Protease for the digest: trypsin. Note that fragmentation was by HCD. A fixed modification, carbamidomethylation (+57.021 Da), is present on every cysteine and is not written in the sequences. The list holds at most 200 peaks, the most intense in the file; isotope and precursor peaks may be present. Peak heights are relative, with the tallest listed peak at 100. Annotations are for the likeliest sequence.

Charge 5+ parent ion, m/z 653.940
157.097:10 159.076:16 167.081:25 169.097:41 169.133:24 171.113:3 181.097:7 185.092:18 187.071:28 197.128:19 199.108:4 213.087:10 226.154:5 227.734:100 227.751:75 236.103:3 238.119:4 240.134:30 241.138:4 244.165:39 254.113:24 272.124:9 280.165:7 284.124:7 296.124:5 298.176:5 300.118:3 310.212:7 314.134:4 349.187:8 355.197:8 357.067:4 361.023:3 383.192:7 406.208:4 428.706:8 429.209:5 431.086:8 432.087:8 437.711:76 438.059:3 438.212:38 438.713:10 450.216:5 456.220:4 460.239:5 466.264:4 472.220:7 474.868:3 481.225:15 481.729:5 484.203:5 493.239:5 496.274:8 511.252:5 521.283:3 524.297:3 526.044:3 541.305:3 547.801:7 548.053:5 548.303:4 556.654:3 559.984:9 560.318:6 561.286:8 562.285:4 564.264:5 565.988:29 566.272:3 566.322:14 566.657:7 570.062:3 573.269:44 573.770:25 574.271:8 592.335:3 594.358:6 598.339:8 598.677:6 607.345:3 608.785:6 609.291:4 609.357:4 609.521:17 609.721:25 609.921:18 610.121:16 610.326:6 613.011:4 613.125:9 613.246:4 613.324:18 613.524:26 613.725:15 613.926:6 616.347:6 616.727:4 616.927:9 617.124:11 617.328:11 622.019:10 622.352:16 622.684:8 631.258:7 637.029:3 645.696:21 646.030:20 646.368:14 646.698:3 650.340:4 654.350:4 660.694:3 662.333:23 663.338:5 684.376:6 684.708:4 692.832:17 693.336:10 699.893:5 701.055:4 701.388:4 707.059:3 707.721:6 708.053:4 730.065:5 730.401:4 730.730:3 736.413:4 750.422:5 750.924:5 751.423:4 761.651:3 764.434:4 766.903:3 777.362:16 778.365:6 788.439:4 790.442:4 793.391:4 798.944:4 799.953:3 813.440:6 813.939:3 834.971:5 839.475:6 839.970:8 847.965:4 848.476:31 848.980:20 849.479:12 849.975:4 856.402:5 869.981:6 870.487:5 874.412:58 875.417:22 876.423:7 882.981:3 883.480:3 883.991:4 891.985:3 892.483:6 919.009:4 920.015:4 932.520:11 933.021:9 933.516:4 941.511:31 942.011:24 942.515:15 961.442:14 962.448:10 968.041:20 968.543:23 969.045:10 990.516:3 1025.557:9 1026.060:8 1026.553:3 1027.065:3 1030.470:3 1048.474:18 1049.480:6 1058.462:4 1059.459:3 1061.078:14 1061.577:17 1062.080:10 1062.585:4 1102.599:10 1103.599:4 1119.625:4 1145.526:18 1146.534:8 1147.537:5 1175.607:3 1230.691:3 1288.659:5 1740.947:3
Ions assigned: 244.165 [y2 +PK], 460.239 [y4 +SE], 561.286 [y5 +T], 662.333 [y6 +T], 777.362 [y7 +D], 874.412 [y8 +P], 437.711 [y8^2], 961.442 [y9 +S], 481.225 [y9^2], 1048.474 [y10 +S], 1145.526 [y11 +P], 573.269 [y11^2], 608.785 [y12^2 +A], 692.832 [y14^2 +PA], 616.727 [y30^5], 187.071 [b2 +AD], 284.124 [b3 +P], 383.192 [b4 +V], 496.274 [b5 +L], 609.357 [b6 +L], 1288.659 [b12], 891.985 [b17^2], 941.511 [b18^2 +V], 1025.557 [b20^2 +PA], 1061.078 [b21^2 +A], 707.721 [b21^3], 226.154 [y2-H2O], 355.197 [y3-H2O], 856.402 [y8-H2O], 428.706 [y8-H2O^2], 472.220 [y9-H2O^2], 1030.470 [y10-H2O], 564.264 [y11-H2O^2], 159.076 [a2], 650.340 [parent-H2O^5], 240.134 [int PAA], 254.113 [int PSS-H2O], 272.124 [int PSS], 280.165 [int PTV-H2O], 296.124 [int PDT-H2O], 298.176 [int PTV], 300.118 [int SPD], 310.212 [int PVL], 314.134 [int PDT], 466.264 [int PAPTV], 484.203 [int PSSPD], 511.252 [int PAAPSS], 631.258 [int PDTTSE], 241.138 [int PAA 13C], 429.209 [y8-H2O^2 13C], 438.212 [y8^2 13C], 438.713 [y8^2 13C2], 481.729 [y9^2 13C], 562.285 [y5 13C], 573.770 [y11^2 13C], 574.271 [y11^2 13C2], 609.291 [y12^2 13C], 616.927 [y30^5 13C], 617.124 [y30^5 13C2], 617.328 [y30^5 13C3], 663.338 [y6 13C], 693.336 [y14^2 13C], 708.053 [b21^3 13C], 778.365 [y7 13C], 875.417 [y8 13C], 876.423 [y8 13C2], 892.483 [b17^2 13C], 942.011 [b18^2 13C], 942.515 [b18^2 13C2], 962.448 [y9 13C], 1026.060 [b20^2 13C], 1026.553 [b20^2 13C2], 1049.480 [y10 13C], 1061.577 [b21^2 13C], 1062.080 [b21^2 13C2], 1062.585 [b21^2 13C3], 1146.534 [y11 13C], 1147.537 [y11 13C2]
Matches:
1. ADPVLLNNHSNLKPAPTVPAAPSSPDTTSEPK 0.99
Modified residues: none | Calculated mass: 3264.6626 Da | Share of listed intensity explained: 46% | Bonds covered: 18 of 31 | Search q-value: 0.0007